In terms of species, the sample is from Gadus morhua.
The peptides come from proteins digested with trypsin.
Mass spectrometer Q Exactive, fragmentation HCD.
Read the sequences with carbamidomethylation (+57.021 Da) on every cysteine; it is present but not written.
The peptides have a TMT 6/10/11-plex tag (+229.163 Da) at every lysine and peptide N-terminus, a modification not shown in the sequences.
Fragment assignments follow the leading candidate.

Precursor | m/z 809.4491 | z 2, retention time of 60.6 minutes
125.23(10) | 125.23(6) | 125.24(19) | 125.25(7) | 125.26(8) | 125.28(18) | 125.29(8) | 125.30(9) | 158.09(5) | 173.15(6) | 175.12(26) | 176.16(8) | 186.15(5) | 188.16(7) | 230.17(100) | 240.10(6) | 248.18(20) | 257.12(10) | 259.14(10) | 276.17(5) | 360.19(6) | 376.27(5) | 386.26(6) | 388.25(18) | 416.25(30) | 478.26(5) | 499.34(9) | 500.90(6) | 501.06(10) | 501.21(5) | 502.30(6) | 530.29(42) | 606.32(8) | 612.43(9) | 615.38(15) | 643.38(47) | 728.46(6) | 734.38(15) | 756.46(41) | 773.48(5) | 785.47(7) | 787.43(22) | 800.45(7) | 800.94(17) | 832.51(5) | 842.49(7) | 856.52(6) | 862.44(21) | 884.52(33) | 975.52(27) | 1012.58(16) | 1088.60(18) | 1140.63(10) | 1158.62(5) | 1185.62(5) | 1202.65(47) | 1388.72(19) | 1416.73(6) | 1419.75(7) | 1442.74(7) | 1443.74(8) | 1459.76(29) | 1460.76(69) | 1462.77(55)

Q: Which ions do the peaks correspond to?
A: 175.12 (y1), 276.17 (y2), 478.26 (y4), 606.32 (y5), 734.38 (y6), 862.44 (y7), 975.52 (y8), 1088.60 (y9), 1202.65 (y10), 416.25 (b1), 530.29 (b2), 643.38 (b3), 756.46 (b4), 884.52 (b5), 1012.58 (b6), 1140.63 (b7), 158.09 (y1-NH3), 259.14 (y2-NH3), 360.19 (y3-NH3), 1185.62 (y10-NH3), 388.25 (a1), 502.30 (a2), 615.38 (a3), 728.46 (a4), 856.52 (a5), 800.45 (p-H2O^2+), 800.94 (p-NH3^2+), 257.12 (QQ internal), 230.17 (tag ion)

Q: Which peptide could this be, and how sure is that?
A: {"WNLLQQQTTTR": "99%"}